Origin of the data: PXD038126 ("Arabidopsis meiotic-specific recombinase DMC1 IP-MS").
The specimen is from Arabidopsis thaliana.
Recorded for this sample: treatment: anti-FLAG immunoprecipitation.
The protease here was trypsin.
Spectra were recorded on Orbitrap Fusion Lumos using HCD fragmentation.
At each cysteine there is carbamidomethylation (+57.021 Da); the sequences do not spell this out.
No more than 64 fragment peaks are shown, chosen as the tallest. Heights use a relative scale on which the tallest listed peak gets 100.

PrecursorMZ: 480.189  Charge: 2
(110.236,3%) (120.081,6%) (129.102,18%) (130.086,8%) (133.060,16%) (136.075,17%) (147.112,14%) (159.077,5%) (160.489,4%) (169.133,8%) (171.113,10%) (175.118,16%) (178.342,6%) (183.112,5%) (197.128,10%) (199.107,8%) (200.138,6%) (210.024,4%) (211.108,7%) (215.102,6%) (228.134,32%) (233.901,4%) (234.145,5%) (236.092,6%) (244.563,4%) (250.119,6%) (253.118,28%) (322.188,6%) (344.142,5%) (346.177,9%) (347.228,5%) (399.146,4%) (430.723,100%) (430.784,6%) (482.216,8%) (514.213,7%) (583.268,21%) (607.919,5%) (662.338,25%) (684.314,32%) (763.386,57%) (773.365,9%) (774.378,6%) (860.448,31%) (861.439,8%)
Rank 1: DCTTCFR
Reliability: probable, 90%
PTMs: only the fixed ones
Chemical formula: C37H58N12O14S2
Intensity explained: 15%
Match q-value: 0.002
Neutral mass: 958.363 Da
Order taken from the database: D1-C2
Interpreted peaks:
ion	m/z
imm. F	120.081
y1	175.118
y2	322.188
y3	482.216
y4	583.268
y5	684.314